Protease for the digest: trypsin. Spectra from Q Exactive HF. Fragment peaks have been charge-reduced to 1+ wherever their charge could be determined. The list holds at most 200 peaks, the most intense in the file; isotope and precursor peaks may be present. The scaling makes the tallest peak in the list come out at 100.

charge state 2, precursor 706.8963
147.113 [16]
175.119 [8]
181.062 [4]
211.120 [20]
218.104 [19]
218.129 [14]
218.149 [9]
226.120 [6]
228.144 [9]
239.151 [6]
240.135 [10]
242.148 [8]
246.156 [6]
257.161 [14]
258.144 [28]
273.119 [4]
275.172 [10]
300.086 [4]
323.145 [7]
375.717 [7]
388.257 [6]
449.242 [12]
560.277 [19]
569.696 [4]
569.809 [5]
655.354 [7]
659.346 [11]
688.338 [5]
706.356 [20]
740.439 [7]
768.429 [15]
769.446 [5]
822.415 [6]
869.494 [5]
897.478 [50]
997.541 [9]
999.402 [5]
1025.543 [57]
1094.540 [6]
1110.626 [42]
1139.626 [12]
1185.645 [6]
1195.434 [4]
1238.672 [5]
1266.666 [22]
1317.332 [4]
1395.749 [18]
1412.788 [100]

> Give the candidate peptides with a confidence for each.
1. ARPQTTLEQLQK 0.99

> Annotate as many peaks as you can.
147.113: y1; 211.120: b2-NH3; 226.120: int PQ; 228.144: b2; 242.148: int QL; 257.161: y2-H2O; 258.144: y2-NH3; 275.172: y2; 375.717: b7-H2O²⁺; 388.257: y3; 449.242: b8²⁺; 569.809: b10²⁺; 655.354: b6; 740.439: y6-H2O; 768.429: b7; 897.478: b8; 997.541: a9; 1025.543: b9; 1185.645: y10; 1266.666: b11; 1412.788: p

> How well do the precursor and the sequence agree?
The expected m/z is 706.8964, making the error -0.2 ppm.

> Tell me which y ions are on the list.
y1, y2, y3 and y10.

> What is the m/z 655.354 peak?
The peak at m/z 655.354 comes from b6, that is, the first 6 residues (ARPQTT), charge 1+.

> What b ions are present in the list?
b2, b6, b7, b8, b9, b10 and b11.